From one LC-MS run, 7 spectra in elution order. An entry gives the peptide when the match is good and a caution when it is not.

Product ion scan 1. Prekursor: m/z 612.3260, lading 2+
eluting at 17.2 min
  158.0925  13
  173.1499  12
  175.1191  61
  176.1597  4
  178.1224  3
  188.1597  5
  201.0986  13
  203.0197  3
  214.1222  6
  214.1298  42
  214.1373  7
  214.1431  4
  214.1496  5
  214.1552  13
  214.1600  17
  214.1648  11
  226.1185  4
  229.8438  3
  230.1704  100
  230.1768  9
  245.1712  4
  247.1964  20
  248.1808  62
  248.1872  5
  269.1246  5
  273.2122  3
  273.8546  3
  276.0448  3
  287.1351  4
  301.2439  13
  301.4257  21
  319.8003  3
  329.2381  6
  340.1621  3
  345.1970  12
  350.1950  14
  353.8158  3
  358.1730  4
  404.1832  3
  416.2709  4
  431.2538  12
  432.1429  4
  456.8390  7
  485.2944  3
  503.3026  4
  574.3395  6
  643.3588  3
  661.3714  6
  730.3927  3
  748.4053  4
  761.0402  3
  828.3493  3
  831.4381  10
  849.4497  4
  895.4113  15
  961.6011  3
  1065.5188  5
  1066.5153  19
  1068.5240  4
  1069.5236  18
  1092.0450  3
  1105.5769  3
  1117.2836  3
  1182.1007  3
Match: (tmt)-VSSASSTAER - very high, 99%
Mods: a TMT 6/10/11-plex tag on the N-terminus
Bond coverage: 8 of 9
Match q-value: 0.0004
Neutral mass: 1222.637 Da
Residues whose order the peaks leave open: A8-E9
Interpreted peaks:
mz,ion
230.1704,intact tag
175.1191,y1
895.4113,y9
158.0925,y1-NH3
301.2439,a1
831.4381,b7-H2O
661.3714,b5
574.3395,b4
329.2381,b1
748.4053,b6
416.2709,b2
849.4497,b7
358.1730,y3-NH3
503.3026,b3
287.1351,y2-NH3
730.3927,b6-H2O
485.2944,b3-H2O
643.3588,b5-H2O

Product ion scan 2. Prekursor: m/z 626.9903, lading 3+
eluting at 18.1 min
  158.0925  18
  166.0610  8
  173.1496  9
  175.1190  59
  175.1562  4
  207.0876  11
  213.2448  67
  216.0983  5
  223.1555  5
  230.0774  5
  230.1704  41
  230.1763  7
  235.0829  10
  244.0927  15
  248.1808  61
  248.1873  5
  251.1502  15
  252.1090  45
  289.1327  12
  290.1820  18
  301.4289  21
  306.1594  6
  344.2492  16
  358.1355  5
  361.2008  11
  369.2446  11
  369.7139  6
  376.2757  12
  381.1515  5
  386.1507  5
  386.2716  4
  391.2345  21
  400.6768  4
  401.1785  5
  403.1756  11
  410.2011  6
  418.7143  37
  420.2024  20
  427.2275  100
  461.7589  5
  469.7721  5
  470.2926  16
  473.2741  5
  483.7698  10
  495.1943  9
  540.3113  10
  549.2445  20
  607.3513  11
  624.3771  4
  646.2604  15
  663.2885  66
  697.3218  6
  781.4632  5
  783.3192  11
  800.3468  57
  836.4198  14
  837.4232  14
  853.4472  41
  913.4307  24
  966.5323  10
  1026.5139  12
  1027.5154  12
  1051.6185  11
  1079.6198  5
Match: (tmt)-RTHNDIIHNENMR - very high, 99%
Mods: a TMT 6/10/11-plex tag on the N-terminus
Bond coverage: 11 of 12
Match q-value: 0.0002
Neutral mass: 1877.949 Da
Residues whose order the peaks leave open: T2-H3
Interpreted peaks:
mz,ion
427.2275,b5(2+)
663.2885,y5
175.1190,y1
800.3468,y6
252.1090,int. HN
853.4472,b5
230.1704,intact tag
418.7143,b5-NH3(2+)
913.4307,y7
420.2024,y3
549.2445,y4
158.0925,y1-NH3
470.2926,b2-NH3
646.2604,y5-NH3
251.1502,int. IH
244.0927,int. NE
837.4232,b5-NH3 iso1
836.4198,b5-NH3
1027.5154,y8 iso1
289.1327,y2-NH3
1026.5139,y8
1051.6185,a7
783.3192,y6-NH3
403.1756,y3-NH3
607.3513,b3-NH3
361.2008,b4-NH3(2+)
483.7698,b6(2+)
966.5323,b6
540.3113,b7(2+)
495.1943,int. HNEN
306.1594,y2
369.7139,b4(2+)
230.0774,int. ND
1079.6198,b7
358.1355,int. NEN
381.1515,int. HNE
216.0983,int. NE-CO
223.1555,int. IH-CO
624.3771,b3
400.6768,y6(2+)
386.2716,b1

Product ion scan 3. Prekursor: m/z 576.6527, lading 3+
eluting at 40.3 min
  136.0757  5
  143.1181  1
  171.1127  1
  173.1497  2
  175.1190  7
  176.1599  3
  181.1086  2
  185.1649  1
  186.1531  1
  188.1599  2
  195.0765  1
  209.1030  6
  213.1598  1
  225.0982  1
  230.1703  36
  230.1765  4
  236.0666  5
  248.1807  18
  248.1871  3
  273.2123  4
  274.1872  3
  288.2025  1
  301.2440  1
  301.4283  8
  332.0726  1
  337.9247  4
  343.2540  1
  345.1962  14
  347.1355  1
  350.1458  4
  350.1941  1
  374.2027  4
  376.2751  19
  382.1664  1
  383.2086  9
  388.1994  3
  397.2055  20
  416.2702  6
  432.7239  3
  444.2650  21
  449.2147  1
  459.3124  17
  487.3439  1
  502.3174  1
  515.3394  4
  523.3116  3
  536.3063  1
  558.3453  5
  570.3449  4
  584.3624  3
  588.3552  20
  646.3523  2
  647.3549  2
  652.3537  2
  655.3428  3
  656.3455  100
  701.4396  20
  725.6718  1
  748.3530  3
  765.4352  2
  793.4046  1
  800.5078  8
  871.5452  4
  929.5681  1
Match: (tmt)-DVPDHAVLEM(ox)K(tmt) - very high, 99%
Mods: a TMT 6/10/11-plex tag on the N-terminus, oxidation on M10 and a TMT 6/10/11-plex tag on K11
Bond coverage: 9 of 10
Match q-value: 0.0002
Neutral mass: 1726.936 Da
Residues whose order the peaks leave open: P3-D4
Interpreted peaks:
mz,ion
656.3455,b4
230.1703,intact tag
444.2650,b2
397.2055,b5(2+)
701.4396,y4-CH4SO
588.3552,y3-CH4SO
376.2751,y1
459.3124,y2-CH4SO
345.1962,b1
800.5078,y5-CH4SO
416.2702,a2
209.1030,int. HA
871.5452,y6-CH4SO
350.1458,int. PDH
523.3116,y2
432.7239,b6(2+)
388.1994,b5-H2O(2+)
181.1086,int. HA-CO
652.3537,y3
765.4352,y4
793.4046,b5
171.1127,int. AV
213.1598,int. VL
449.2147,int. VPDH
185.1649,int. VL-CO
143.1181,int. AV-CO

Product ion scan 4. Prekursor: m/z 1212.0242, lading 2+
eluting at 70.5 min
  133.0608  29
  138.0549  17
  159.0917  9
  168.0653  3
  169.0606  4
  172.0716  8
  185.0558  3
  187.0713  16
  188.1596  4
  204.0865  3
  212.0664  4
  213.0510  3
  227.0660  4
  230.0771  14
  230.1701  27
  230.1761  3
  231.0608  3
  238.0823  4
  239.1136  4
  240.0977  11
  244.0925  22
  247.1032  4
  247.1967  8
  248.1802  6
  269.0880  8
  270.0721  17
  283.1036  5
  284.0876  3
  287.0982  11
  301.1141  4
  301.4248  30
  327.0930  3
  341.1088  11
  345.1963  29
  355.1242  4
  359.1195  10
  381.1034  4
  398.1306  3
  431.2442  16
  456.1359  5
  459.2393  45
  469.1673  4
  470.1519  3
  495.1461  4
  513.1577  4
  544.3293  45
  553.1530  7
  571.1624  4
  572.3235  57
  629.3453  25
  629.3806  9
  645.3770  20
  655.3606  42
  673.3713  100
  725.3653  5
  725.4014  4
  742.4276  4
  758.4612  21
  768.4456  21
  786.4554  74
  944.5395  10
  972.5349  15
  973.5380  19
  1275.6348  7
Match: (tmt)-DNLTLWTSDQQDDDGGEGNN - high, 90%
Mods: a TMT 6/10/11-plex tag on the N-terminus
Bond coverage: 9 of 19
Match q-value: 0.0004
Neutral mass: 2422.034 Da
Residues whose order the peaks leave open: T7-D9, Q10-G18
Interpreted peaks:
mz,ion
673.3713,b4
786.4554,b5
572.3235,b3
459.2393,b2
544.3293,a3
655.3606,b4-H2O
345.1963,b1
133.0608,y1
230.1701,intact tag
244.0925,int. DQ
768.4456,b5-H2O
758.4612,a5
645.3770,a4
431.2442,a2
187.0713,int. GE
972.5349,b6
230.0771,y2-NH3
287.0982,y3-NH3
944.5395,a6
359.1195,int. QDD
159.0917,imm W
172.0716,int. GN
1275.6348,b9
283.1036,int. EGN-H2O
169.0606,int. GE-H2O
301.1141,int. EGN
247.1032,y2
231.0608,int. DD

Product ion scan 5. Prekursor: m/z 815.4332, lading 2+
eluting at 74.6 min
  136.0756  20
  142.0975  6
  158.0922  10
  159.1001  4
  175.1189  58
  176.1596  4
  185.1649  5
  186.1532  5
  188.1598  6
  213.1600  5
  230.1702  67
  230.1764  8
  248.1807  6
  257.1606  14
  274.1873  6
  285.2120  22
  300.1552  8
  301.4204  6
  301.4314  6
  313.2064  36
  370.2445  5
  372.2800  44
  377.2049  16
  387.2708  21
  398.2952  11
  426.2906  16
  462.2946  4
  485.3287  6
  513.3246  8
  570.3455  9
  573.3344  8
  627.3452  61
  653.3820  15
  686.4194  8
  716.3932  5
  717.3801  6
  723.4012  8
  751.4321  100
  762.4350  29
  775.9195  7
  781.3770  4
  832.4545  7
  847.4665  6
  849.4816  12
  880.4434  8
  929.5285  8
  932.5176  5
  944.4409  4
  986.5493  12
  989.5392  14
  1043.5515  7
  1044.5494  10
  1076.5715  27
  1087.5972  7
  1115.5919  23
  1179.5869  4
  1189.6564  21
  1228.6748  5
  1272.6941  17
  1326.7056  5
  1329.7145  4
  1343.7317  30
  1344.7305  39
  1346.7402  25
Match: (tmt)-M(ox)ISGM(ox)YLGEIVR - very high, 99%
Mods: a TMT 6/10/11-plex tag on the N-terminus, oxidation on M1 and oxidation on M5
Bond coverage: 7 of 11
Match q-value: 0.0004
Neutral mass: 1628.852 Da
Residues whose order the peaks leave open: I2-M5, G8-E9
Interpreted peaks:
mz,ion
230.1702,intact tag
175.1189,y1
1076.5715,y10-CH4SO
1189.6564,y11-CH4SO
387.2708,y3
136.0756,imm Y
426.2906,b2-CH4SO
377.2049,b1
989.5392,y9-CH4SO
257.1606,y2-NH3
849.4816,y7
158.0922,y1-NH3
570.3455,b4-CH4SO
513.3246,b3-CH4SO
573.3344,y5
880.4434,b6-CH4SO
686.4194,y6
832.4545,y7-NH3
717.3801,b5-CH4SO
274.1873,y2
370.2445,y3-NH3
932.5176,y8-CH4SO
781.3770,b5
1179.5869,b9-CH4SO
944.4409,b6
462.2946,a2

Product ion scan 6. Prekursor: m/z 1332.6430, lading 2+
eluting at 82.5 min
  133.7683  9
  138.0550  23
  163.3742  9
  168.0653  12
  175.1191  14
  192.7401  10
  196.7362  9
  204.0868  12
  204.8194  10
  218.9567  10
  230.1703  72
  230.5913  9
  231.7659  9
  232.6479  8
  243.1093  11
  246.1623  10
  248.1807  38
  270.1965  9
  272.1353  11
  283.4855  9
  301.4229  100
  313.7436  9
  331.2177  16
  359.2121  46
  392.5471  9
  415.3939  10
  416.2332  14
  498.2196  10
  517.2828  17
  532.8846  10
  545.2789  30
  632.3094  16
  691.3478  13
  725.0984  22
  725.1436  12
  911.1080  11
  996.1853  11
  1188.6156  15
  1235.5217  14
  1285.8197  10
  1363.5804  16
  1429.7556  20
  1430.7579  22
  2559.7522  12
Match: (tmt)-EGESSGSQEDQLC(cam)TALVNQLNR - high, 90%
Mods: a TMT 6/10/11-plex tag on the N-terminus and carbamidomethylation on C13
Bond coverage: 8 of 21
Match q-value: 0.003
Neutral mass: 2663.271 Da
Residues whose order the peaks leave open: S5-D10, C13-N21
Interpreted peaks:
mz,ion
230.1703,intact tag
359.2121,b1
545.2789,b3
1430.7579,y12 iso1
1429.7556,y12
517.2828,a3
632.3094,b4
1363.5804,b11
331.2177,a1
1188.6156,y10
416.2332,b2
175.1191,y1
1235.5217,b10
272.1353,y2-NH3

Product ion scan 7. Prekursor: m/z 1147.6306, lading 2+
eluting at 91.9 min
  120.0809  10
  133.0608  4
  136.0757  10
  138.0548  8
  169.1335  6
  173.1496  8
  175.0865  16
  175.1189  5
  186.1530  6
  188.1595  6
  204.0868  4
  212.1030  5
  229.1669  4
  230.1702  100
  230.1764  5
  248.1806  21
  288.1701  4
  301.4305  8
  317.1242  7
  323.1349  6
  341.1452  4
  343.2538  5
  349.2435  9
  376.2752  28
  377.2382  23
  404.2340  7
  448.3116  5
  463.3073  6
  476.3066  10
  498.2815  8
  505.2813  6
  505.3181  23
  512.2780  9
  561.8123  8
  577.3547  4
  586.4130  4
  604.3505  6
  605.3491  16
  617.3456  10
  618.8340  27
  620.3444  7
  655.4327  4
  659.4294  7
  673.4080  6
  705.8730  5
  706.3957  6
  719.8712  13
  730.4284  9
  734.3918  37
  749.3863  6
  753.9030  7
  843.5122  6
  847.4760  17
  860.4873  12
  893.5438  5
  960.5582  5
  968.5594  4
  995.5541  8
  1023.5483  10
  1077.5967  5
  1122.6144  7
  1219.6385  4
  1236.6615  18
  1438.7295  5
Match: (tmt)-SSVNLLM(ox)ANLESMPVSK(tmt) - moderate, 65%; (tmt)-SSVNLLMANLESM(ox)PVSK(tmt) - very low, 25%
Neutral mass: 2293.247 Da
Interpreted peaks (first sequence):
mz,ion
230.1702,intact tag
376.2752,y1
617.3456,b4
730.4284,b5
659.4294,y4
404.2340,b2
843.5122,b6
463.3073,y2

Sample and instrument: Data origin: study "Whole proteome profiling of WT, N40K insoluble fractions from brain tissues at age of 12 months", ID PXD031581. Sample: Mus musculus. Recorded for this sample: run type: fraction series; material: hippocampus; time: 12 months of age; extract: RIPA-insoluble fraction (8 M urea, 2% SDS); tmt mix: wild type and N40K transgenic; fraction: 28. Peptides were generated by digestion with trypsin. These are HCD spectra acquired on Q Exactive HF.